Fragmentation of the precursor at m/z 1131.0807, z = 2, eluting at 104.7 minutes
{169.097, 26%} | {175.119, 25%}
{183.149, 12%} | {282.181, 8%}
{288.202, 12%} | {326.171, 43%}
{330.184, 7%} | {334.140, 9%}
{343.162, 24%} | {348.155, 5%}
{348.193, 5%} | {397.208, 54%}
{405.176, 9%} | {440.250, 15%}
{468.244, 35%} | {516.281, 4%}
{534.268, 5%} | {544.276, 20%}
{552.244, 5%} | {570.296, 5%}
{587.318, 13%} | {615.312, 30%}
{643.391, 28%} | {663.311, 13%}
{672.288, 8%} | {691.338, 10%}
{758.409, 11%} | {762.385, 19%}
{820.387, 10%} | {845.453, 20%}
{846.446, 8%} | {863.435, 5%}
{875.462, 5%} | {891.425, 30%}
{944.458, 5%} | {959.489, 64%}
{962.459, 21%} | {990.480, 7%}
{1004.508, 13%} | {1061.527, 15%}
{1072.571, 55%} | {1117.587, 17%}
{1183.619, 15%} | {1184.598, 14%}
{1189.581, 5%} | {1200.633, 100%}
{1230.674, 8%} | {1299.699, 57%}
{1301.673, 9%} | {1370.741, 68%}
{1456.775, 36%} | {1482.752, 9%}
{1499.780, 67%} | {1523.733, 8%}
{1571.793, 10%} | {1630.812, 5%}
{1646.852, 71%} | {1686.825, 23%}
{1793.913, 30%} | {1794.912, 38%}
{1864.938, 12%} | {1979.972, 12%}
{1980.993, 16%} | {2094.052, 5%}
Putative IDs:
- APIDAFFEAVQINSDNQILR (prob. 0.99)
Modifications: none
Precursor error: -0.9 ppm
Matched intensity: 76%
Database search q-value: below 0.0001
From protein: Glycine--tRNA ligase beta subunit (glyS, A1AZF8)
Protein's organism: Paracoccus denitrificans
Precursor neutral mass: 2260.147 Da
Peaks accounted for: 169.10: b2; 175.12: y1; 282.18: b3; 288.20: y2; 326.17: int. PID; 334.14: int. DAF; 348.16: int. FEA; 397.21: b4; 440.25: a5; 468.24: b5; 544.28: int. PIDAF; 587.32: a6; 615.31: b6; 643.39: y5; 758.41: y6; 762.39: b7; 845.45: y7; 891.43: b8; 944.46: b9-H2O; 959.49: y8; 962.46: b9; 1061.53: b10; 1072.57: y9; 1189.58: b11; 1200.63: y10; 1299.70: y11; 1370.74: y12; 1482.75: y13-NH3; 1499.78: y13; 1646.85: y14; 1793.91: y15; 1794.91: y15 isotope; 1864.94: y16; 1979.97: y17

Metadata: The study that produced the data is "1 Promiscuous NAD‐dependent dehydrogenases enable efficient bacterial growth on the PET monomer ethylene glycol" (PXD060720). Biological source: Paracoccus denitrificans SD1. Sample details: material: cells. Enzyme: trypsin. Peptides were fragmented with HCD and the spectra were recorded on Orbitrap Exploris 480.